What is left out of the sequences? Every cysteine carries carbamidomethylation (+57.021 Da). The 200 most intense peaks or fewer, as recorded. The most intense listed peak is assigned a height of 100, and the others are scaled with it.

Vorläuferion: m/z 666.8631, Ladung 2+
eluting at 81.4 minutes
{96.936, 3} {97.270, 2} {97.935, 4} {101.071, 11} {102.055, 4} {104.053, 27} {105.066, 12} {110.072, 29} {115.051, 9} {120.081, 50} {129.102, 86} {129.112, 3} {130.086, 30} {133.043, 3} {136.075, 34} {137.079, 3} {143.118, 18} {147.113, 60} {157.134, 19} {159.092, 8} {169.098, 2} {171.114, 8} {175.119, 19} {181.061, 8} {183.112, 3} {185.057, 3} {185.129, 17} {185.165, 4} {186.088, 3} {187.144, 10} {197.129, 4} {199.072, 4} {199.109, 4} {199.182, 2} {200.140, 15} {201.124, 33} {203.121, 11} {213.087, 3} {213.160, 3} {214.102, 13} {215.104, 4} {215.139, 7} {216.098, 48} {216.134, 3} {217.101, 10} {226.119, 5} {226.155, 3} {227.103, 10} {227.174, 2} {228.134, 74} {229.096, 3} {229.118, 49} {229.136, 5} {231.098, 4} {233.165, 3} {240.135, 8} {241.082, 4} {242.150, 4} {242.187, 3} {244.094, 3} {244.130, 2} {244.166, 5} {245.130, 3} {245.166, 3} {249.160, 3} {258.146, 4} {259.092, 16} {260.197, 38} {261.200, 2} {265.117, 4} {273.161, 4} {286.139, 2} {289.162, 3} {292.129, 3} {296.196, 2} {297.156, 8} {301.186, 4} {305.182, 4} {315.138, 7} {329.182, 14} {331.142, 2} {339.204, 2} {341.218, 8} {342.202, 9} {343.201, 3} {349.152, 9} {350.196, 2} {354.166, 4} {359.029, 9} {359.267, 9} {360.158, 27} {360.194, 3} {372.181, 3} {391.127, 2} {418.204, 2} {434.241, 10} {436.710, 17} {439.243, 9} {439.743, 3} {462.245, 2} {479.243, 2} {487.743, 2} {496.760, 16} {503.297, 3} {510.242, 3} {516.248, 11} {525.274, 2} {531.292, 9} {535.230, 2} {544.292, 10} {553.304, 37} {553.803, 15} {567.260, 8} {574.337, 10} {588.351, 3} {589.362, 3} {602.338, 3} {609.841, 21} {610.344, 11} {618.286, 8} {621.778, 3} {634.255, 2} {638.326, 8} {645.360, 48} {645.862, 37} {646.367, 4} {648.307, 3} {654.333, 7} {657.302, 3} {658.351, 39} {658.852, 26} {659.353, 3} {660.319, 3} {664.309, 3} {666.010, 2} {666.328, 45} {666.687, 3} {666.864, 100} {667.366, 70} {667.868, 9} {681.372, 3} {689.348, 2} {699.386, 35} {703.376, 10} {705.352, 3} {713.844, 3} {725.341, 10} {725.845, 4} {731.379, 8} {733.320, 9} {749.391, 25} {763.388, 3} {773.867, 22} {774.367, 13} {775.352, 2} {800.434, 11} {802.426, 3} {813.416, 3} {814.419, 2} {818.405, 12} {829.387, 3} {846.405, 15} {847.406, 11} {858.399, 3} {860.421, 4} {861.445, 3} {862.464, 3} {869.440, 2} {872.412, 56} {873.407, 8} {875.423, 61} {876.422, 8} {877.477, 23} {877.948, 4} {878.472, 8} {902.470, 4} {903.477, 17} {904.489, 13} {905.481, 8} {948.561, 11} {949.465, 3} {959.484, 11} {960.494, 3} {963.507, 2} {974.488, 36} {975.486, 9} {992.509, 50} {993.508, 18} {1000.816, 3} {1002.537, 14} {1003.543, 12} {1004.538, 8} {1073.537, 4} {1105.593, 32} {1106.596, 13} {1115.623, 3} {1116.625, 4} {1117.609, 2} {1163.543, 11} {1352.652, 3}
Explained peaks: 666.864 parent²⁺, 129.102 y1-H2O, 228.134 b2, 667.366 parent²⁺ iso1, 147.113 y1, 992.509 y8, 658.351 parent-NH3²⁺, 260.197 y2, 553.304 y9²⁺, 974.488 y8-H2O, 1105.593 y9, 130.086 y1-NH3, 658.852 parent-NH3²⁺ iso1, 749.391 y6, 877.477 y7, 609.841 y10²⁺, 993.508 y8 iso1, 496.760 y8²⁺, 553.803 y9²⁺ iso1, 200.140 a2, 1106.596 y9 iso1, 610.344 y10²⁺ iso1, 544.292 y9-H2O²⁺, 975.486 y8-H2O iso1, 439.243 y7²⁺, 667.868 parent²⁺ iso2, 359.267 y3, 342.202 int. ILD, 115.051 b1, 878.472 y7 iso1, 731.379 y6-H2O, 341.218 b3, 229.136 b2 iso1, 1073.537 b9, 102.055 imm. E, 439.743 y7²⁺ iso1, 242.187 y2-H2O, 659.353 parent-NH3²⁺ iso2, 133.043 imm. C(cam), 589.362 y5, 391.127 int. CTE, 261.200 y2 iso1, 487.743 b8²⁺
ID: [+43.0058]-AILDKCTEVLK
Match confidence: highly likely, 90%
Other candidates: n/a
Modifications: carbamylation on the N-terminus | Calculated mass: 1331.7119 Da | Precursor mass error: -0.2 ppm | Backbone bonds with an ion: 9 of 10 | Source protein: Uncharacterized protein (NEMVEDRAFT_v1g189485, A7SG65) | Position in protein: 571-581 | Species: Nematostella vectensis | Neutral mass: 1331.712 Da | Order not shown by the fragments: T7-E8

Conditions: Sampled organism(s): Nematostella vectensis. The digesting enzyme was trypsin. Measured on Q Exactive (HCD).